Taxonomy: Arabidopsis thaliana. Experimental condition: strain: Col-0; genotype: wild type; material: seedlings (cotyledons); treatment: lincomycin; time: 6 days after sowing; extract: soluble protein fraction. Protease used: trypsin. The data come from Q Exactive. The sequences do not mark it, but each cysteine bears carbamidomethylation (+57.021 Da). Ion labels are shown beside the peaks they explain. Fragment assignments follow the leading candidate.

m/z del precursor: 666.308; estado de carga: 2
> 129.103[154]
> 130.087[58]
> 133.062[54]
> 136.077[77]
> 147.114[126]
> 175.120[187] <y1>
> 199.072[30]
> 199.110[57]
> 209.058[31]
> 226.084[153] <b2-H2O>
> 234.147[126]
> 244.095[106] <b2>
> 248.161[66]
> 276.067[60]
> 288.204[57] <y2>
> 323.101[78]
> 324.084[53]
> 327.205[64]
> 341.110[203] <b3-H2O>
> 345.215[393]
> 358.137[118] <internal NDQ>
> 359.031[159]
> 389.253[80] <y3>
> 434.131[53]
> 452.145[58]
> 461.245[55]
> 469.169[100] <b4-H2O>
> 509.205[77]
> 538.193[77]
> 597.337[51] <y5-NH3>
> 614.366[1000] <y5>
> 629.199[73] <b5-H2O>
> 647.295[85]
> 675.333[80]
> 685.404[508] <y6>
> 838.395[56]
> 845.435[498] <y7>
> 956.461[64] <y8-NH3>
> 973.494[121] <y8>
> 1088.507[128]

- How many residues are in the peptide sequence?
  The peptide has 11 residues.

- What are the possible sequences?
  ENDQCAPQTLR (0.99)

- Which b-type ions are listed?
  b2.

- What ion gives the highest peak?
  For m/z 614.366, the assignment is y5: the last 5 residues (PQTLR), charge 1+.

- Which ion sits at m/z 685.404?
  The peak at m/z 685.404 belongs to y6, i.e. the last 6 residues (APQTLR), charge 1+.